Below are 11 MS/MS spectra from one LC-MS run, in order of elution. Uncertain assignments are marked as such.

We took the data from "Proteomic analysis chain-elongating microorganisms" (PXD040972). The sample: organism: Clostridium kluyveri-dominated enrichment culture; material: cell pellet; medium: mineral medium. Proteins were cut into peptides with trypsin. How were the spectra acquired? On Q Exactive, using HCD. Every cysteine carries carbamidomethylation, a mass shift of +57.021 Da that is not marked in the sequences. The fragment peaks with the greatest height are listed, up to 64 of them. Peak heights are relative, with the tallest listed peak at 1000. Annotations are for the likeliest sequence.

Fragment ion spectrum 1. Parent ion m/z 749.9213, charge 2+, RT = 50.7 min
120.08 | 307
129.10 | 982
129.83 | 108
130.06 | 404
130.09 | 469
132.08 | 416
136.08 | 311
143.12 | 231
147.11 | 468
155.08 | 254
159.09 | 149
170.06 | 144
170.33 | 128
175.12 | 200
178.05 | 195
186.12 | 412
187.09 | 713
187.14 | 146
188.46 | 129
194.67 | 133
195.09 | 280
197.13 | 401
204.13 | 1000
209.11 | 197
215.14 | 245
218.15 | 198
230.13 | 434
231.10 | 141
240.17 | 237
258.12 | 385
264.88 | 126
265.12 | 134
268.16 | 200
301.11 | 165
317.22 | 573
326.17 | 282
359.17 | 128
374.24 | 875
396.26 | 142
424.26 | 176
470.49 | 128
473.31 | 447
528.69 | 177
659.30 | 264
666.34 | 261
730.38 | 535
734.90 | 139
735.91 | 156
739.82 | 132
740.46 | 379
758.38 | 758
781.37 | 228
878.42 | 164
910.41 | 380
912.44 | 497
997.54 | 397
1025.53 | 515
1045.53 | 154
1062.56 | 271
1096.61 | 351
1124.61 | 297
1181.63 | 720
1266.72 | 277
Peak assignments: 147.11 [y1] | 204.13 [y2] | 317.22 [y3] | 374.24 [y4] | 473.31 [y5] | 740.46 [y8] | 659.30 [b6] | 758.38 [b7] | 912.44 [b9] | 1025.53 [b10] | 1124.61 [b11] | 1181.63 [b12] | 129.10 [y1-H2O] | 130.09 [y1-NH3] | 186.12 [y2-H2O] | 730.38 [a7] | 997.54 [a10] | 1096.61 [a11] | 268.16 [internal PGI] | 424.26 [internal PGIVG]
Proposed sequence: RASTENVPGIVGIGK as its M+1 isotope, probability 99%

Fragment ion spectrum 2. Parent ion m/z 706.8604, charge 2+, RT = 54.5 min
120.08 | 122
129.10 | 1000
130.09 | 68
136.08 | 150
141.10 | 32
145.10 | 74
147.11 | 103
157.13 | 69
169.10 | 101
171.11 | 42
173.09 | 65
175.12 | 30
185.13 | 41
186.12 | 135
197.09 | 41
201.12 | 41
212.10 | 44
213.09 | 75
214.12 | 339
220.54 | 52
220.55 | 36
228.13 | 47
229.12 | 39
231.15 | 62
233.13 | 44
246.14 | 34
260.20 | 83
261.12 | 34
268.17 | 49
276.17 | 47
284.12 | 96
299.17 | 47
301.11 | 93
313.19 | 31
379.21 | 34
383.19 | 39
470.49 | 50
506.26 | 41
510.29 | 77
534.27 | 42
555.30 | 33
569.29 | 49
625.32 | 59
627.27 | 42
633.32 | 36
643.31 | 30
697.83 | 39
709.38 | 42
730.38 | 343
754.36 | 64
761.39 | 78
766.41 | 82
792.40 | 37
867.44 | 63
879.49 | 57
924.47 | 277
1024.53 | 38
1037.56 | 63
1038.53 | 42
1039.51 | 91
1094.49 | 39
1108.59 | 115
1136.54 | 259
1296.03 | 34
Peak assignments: 147.11 [y1] | 260.20 [y2] | 510.29 [y4] | 625.32 [y5] | 754.36 [y6] | 924.47 [y8] | 1039.51 [y9] | 1136.54 [y10] | 276.17 [b2] | 129.10 [y1-H2O] | 130.09 [y1-NH3] | 284.12 [internal PDA] | 383.19 [internal PDAV] | 627.27 [internal PDAVED] | 120.08 [imm(F)] | 136.08 [imm(Y)]
Proposed sequence: FKPDAVEDSYIK as its M+1 isotope, probability 99%

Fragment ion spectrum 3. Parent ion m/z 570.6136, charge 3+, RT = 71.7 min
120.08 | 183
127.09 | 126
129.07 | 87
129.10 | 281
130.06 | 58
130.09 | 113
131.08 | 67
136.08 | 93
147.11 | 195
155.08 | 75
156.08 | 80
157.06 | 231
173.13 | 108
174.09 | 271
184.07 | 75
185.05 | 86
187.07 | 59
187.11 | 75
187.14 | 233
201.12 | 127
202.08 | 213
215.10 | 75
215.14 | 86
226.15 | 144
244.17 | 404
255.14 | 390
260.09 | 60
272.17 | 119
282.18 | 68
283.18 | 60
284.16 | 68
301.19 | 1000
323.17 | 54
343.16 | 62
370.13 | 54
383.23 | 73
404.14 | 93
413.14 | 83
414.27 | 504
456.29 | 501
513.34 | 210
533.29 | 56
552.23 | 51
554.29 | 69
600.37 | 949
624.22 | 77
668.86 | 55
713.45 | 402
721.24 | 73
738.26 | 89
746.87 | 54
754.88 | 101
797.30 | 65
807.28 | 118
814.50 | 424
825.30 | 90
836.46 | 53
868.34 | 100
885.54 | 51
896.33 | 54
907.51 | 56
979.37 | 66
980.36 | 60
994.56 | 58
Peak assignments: 147.11 [y1] | 244.17 [y2] | 301.19 [y3] | 414.27 [y4] | 513.34 [y5] | 600.37 [y6] | 713.45 [y7] | 814.50 [y8] | 885.54 [y9] | 668.86 [y13^2] | 754.88 [y15^2] | 202.08 [b2] | 624.22 [b6] | 738.26 [b7] | 825.30 [b8] | 896.33 [b9] | 129.10 [y1-H2O] | 130.09 [y1-NH3] | 226.15 [y2-H2O] | 283.18 [y3-H2O] | 284.16 [y3-NH3] | 184.07 [b2-H2O] | 185.05 [b2-NH3] | 721.24 [b7-NH3] | 807.28 [b8-H2O] | 979.37 [b10-H2O] | 980.36 [b10-NH3] | 174.09 [a2] | 868.34 [a9] | 127.09 [internal GP-CO] | 155.08 [internal GP] | 173.13 [internal LS-CO] | 187.11 [internal SV] | 187.14 [internal TL-CO] | 201.12 [internal LS] | 215.14 [internal TL] | 260.09 [internal SGD]
Proposed sequence: NSGDLDNSATLSVIGPK and a sodium ion in place of a proton (+21.982 Da), position not fixed by the fragments, probability 90%

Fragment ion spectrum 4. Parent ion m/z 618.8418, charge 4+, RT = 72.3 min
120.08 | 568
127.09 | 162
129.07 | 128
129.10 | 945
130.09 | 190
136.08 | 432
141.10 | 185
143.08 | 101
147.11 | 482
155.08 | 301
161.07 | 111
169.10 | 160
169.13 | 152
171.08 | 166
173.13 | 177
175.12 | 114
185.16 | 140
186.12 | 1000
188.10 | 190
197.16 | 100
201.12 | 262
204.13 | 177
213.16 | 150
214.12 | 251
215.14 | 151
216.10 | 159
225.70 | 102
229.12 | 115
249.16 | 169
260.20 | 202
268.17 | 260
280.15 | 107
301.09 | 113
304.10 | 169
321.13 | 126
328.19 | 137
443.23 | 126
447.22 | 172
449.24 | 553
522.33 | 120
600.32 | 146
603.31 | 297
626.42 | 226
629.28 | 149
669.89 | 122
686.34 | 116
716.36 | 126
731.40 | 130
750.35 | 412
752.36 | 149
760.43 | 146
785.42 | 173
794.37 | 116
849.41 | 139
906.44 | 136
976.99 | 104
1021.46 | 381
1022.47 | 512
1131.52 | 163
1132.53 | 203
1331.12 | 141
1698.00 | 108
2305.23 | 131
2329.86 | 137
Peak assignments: 147.11 [y1] | 204.13 [y2] | 447.22 [y4] | 603.31 [y6] | 750.35 [y7] | 849.41 [y8] | 626.42 [b6] | 129.10 [y1-H2O] | 130.09 [y1-NH3] | 186.12 [y2-H2O] | 686.34 [y7-CH4SO] | 785.42 [y8-CH4SO]
Proposed sequence: KVIITAPAKEEDITIVM(+15.99)GVNEGK as its M+1 isotope, probability 90%

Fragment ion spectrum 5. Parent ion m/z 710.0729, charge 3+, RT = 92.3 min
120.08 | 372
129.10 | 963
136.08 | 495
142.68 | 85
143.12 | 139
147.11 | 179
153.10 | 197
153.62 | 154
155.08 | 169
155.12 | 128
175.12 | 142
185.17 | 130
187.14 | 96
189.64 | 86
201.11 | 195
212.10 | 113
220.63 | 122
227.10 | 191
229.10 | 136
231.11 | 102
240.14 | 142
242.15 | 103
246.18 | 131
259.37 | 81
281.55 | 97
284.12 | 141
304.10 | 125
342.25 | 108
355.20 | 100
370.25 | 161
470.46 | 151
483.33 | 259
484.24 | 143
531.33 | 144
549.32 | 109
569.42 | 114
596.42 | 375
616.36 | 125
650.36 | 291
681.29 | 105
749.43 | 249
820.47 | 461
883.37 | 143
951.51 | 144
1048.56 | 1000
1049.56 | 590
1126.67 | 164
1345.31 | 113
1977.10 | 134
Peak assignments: 175.12 [y1] | 549.32 [y4] | 650.36 [y5] | 749.43 [y6] | 820.47 [y7] | 951.51 [y8] | 1048.56 [y9] | 370.25 [b4] | 483.33 [b5] | 596.42 [b6] | 240.14 [b3-NH3] | 120.08 [b3-H2O^2] | 531.33 [b10-H2O^2] | 342.25 [a4] | 242.15 [internal AGI] | 355.20 [internal PEK]
Proposed sequence: KAGILLPEKEPMAVTNFIR as its M+1 isotope, probability 99%

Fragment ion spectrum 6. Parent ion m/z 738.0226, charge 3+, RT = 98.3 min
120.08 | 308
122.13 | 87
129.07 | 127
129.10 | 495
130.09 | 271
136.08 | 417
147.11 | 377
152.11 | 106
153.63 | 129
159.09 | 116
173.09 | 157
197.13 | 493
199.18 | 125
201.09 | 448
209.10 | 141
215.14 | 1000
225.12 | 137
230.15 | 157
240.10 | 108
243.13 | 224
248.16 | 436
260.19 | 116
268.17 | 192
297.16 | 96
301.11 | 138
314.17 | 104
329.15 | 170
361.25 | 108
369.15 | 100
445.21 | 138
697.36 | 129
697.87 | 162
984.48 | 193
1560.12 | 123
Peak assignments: 147.11 [y1] | 248.16 [y2] | 361.25 [y3] | 697.36 [y12^2] | 984.48 [y17^2] | 243.13 [b2] | 314.17 [b3] | 129.10 [y1-H2O] | 130.09 [y1-NH3] | 230.15 [y2-H2O] | 225.12 [b2-H2O] | 215.14 [a2] | 173.09 [internal AE-CO] | 201.09 [internal AE] | 329.15 [internal AEQ]
Proposed sequence: ELAEQMDIRPSSMTEMLTK as its M+2 isotope, probability 90%

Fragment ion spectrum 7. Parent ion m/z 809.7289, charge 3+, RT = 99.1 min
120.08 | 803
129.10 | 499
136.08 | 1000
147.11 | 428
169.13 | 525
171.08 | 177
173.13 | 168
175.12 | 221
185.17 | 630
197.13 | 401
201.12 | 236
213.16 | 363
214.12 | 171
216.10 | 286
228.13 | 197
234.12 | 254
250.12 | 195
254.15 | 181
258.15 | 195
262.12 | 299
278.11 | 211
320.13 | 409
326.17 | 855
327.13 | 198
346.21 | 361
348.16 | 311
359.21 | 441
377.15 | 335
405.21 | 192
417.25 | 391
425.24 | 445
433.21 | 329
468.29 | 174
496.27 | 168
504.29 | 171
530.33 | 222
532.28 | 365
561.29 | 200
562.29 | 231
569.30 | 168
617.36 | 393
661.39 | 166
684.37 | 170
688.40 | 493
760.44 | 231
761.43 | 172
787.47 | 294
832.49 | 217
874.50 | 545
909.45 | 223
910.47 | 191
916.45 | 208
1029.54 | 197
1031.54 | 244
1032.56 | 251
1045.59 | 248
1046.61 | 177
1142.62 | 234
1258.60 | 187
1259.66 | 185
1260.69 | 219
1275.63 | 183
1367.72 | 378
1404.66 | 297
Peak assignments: 147.11 [y1] | 346.21 [y3] | 417.25 [y4] | 530.33 [y5] | 617.36 [y6] | 688.40 [y7] | 787.47 [y8] | 874.50 [y9] | 1260.69 [y13] | 320.13 [b3] | 433.21 [b4] | 532.28 [b5] | 129.10 [y1-H2O] | 258.15 [y2-NH3] | 405.21 [a4] | 504.29 [a5] | 136.08 [imm(Y)]
Proposed sequence: TAM(+15.99)LVN(+0.98)GQDGYADSLSVASIAAQK, probability 75%; else TAM(+15.99)LVNGQ(+0.98)DGYADSLSVASIAAQK, probability 5%; else TAM(+15.99)LVNGQDGYADSLSVASIAAQK as its M+1 isotope, probability 5%

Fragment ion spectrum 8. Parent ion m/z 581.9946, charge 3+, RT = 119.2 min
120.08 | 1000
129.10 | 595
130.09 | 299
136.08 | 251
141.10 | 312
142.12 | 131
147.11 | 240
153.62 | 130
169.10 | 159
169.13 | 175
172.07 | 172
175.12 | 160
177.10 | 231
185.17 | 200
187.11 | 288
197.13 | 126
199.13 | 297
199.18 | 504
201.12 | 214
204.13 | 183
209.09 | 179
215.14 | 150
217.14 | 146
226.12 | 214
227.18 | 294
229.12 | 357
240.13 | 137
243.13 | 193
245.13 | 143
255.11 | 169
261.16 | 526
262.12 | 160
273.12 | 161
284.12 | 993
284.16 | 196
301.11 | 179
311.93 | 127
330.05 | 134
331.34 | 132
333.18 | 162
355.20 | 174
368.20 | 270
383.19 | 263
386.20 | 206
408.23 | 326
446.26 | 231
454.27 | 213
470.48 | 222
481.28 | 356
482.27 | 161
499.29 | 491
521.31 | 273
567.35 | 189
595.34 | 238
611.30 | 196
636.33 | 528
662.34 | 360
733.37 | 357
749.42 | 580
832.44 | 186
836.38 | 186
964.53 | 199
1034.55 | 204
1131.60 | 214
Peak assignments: 147.11 [y1] | 261.16 [y2] | 408.23 [y3] | 521.31 [y4] | 636.33 [y5] | 749.42 [y6] | 482.27 [y8^2] | 1034.55 [y9] | 1131.60 [y10] | 227.18 [b2] | 499.29 [b5] | 129.10 [y1-H2O] | 130.09 [y1-NH3] | 481.28 [b5-H2O] | 595.34 [b6-NH3] | 199.18 [a2] | 255.11 [internal GNT-H2O] | 273.12 [internal GNT] | 284.12 [internal PAD] | 383.19 [internal PADV] | 386.20 [internal LGNT] | 611.30 [internal PADVID] | 120.08 [imm(F)]
Proposed sequence: ILGNTLPADVIDLFNK as its M+1 isotope, probability 99%

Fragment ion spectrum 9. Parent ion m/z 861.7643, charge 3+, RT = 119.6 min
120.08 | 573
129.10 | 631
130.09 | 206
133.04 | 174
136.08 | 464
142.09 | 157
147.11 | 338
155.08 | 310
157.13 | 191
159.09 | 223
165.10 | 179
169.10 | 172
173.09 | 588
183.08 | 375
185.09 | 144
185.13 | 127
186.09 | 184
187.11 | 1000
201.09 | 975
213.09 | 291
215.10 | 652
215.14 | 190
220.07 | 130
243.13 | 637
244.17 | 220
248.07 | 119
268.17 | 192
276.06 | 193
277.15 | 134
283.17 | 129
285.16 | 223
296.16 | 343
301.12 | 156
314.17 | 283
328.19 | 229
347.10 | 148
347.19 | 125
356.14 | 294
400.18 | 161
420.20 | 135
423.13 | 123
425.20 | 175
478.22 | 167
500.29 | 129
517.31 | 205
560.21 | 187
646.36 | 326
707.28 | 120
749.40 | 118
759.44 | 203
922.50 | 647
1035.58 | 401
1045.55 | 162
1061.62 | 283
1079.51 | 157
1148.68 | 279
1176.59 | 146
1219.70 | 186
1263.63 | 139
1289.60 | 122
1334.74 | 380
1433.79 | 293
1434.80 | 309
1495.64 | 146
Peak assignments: 147.11 [y1] | 517.31 [y4] | 646.36 [y5] | 759.44 [y6] | 922.50 [y7] | 1035.58 [y8] | 1148.68 [y9] | 1219.70 [y10] | 1334.74 [y11] | 1433.79 [y12] | 201.09 [b2] | 314.17 [b3] | 129.10 [y1-H2O] | 130.09 [y1-NH3] | 500.29 [y4-NH3] | 183.08 [b2-H2O] | 296.16 [b3-H2O] | 425.20 [b4-H2O] | 173.09 [a2] | 157.13 [internal AL-CO] | 185.13 [internal AL] | 186.09 [internal AN] | 187.11 [internal VD-CO] | 215.10 [internal VD] | 215.14 [internal LE-CO] | 243.13 [internal LE] | 248.07 [internal CD-CO] | 276.06 [internal CD] | 277.15 [internal IY] | 285.16 [internal ANV] | 347.10 [internal CDA] | 400.18 [internal DANV] | 423.13 [internal FCD] | 120.08 [imm(F)] | 133.04 [imm(C(cam))] | 136.08 [imm(Y)] | 1434.80 [y12 M+1]
Proposed sequence: EALEFCDANVVDALIYIEQNKK as its M+1 isotope, probability 95%

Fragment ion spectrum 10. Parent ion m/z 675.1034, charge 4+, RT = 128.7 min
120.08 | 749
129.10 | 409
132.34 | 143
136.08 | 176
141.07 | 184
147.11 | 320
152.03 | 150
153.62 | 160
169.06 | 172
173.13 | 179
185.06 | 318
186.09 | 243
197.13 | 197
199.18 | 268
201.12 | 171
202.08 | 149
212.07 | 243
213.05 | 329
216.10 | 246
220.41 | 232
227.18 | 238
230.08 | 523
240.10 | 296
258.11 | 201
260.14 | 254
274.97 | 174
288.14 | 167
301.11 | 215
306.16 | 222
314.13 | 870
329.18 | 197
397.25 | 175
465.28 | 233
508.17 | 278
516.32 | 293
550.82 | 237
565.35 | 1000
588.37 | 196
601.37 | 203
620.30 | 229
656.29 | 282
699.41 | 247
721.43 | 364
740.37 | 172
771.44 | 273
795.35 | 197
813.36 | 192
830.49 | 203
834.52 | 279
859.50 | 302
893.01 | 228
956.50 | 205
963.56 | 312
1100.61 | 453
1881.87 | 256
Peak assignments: 147.11 [y1] | 397.25 [y3] | 565.35 [y5] | 721.43 [y7] | 834.52 [y8] | 963.56 [y9] | 1100.61 [y10] | 550.82 [y10^2] | 771.44 [y14^2] | 230.08 [b2] | 656.29 [b6] | 129.10 [y1-H2O] | 212.07 [b2-H2O] | 213.05 [b2-NH3] | 202.08 [a2] | 306.16 [internal PAH] | 314.13 [internal PTD] | 329.18 [internal ITN]
Proposed sequence: DNPTDLEQEITNIIHEIGVPAHIK as its M+1 isotope, probability 90%

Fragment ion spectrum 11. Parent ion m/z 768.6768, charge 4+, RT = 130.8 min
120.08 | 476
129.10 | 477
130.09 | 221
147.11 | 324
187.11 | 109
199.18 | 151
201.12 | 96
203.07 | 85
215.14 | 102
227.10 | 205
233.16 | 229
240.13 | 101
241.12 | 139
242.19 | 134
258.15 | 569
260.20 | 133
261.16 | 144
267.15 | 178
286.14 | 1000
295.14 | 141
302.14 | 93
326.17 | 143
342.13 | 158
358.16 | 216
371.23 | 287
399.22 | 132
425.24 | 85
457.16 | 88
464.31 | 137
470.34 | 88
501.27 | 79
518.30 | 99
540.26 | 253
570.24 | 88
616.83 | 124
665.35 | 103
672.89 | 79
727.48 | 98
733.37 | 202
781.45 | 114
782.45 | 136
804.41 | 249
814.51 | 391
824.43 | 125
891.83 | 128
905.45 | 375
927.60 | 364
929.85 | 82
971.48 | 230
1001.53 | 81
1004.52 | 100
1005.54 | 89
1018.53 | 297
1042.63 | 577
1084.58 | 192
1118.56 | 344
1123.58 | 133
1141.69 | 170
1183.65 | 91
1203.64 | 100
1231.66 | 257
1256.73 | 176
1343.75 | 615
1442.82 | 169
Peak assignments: 147.11 [y1] | 260.20 [y2] | 470.34 [y4] | 727.48 [y6] | 814.51 [y7] | 927.60 [y8] | 464.31 [y8^2] | 1042.63 [y9] | 1141.69 [y10] | 1256.73 [y11] | 1343.75 [y12] | 1442.82 [y13] | 891.83 [y23^3] | 286.14 [b3] | 399.22 [b4] | 129.10 [y1-H2O] | 130.09 [y1-NH3] | 242.19 [y2-H2O] | 258.15 [a3] | 371.23 [a4] | 187.11 [internal VS] | 201.12 [internal IS] | 203.07 [internal SD] | 233.16 [internal IF-CO] | 261.16 [internal IF] | 267.15 [internal FF-CO] | 295.14 [internal FF] | 302.14 [internal VSD] | 120.08 [imm(F)]
Proposed sequence: N(+0.98)GIIFFVDRPLENIVSDVDISTRPLLK, probability 95%